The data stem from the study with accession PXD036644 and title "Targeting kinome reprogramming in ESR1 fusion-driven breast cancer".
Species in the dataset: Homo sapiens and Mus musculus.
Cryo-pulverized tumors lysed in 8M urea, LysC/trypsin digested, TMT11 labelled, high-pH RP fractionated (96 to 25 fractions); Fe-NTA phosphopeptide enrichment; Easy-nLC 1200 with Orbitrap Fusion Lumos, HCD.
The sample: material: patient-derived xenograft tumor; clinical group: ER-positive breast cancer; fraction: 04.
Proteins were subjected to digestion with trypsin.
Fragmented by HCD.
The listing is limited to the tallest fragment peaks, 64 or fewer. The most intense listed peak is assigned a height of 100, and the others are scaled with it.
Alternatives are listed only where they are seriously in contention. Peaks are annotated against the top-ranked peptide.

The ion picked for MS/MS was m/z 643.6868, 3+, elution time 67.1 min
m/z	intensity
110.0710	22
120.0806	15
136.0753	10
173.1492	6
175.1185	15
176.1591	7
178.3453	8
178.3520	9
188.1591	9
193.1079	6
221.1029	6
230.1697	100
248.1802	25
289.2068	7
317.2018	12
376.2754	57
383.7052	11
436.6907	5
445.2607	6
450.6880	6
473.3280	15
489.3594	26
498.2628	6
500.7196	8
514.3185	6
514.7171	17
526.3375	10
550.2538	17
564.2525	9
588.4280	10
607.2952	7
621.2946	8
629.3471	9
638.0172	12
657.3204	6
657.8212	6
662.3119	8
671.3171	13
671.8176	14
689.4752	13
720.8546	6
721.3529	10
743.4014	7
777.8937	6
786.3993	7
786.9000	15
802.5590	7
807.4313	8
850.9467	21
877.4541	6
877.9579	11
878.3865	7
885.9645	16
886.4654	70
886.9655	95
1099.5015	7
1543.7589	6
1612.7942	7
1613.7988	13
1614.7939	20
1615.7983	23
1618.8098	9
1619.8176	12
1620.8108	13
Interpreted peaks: none made
Peptide candidates: no confident match
Measured neutral mass: 1928.039 Da